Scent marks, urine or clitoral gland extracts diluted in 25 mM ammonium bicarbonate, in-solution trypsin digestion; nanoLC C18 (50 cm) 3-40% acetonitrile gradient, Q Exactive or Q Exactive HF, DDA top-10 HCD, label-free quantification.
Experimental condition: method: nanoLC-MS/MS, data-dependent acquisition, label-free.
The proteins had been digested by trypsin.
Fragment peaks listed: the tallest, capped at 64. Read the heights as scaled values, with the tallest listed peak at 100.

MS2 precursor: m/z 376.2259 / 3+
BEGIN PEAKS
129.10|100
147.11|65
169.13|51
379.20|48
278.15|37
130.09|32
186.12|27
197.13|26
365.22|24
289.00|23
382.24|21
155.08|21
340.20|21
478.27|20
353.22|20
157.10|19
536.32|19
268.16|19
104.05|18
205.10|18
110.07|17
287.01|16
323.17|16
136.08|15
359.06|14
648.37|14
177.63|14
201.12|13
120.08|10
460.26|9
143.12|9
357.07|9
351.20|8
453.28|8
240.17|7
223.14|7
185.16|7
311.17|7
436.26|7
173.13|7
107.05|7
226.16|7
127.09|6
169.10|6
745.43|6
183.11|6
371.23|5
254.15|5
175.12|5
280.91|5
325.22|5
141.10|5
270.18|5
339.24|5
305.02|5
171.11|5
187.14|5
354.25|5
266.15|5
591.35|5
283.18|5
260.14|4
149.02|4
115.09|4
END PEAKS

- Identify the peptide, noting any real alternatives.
  GKPVPGLVTMK
Est. probability: 99%

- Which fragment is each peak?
  104.05 [imm(M)], 129.10 [y1-H2O], 130.09 [y1-NH3], 147.11 [y1], 169.10 [b2-NH3], 183.11 [b4-NH3²⁺], 186.12 [b2], 254.15 [int. VPG], 260.14 [y2-H2O], 266.15 [b3-NH3], 268.16 [int. PGL], 270.18 [int. GLV], 278.15 [y2], 283.18 [b3], 325.22 [int. KPV], 351.20 [int. PVPG], 354.25 [a4], 365.22 [b4-NH3], 371.23 [int. GLVT], 379.20 [y3], 382.24 [b4], 460.26 [y4-H2O], 478.27 [y4], 536.32 [b6], 591.35 [y5], 648.37 [y6], 745.43 [y7]

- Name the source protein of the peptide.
  Alpha-1-macroglobulin (A1m, Q63041), residues 255 to 265 (shared; other genes: 1).

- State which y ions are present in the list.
  y1, y2, y3, y4, y5, y6 and y7.

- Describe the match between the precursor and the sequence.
  By calculation the m/z is 376.2266, which means an error of -1.9 ppm.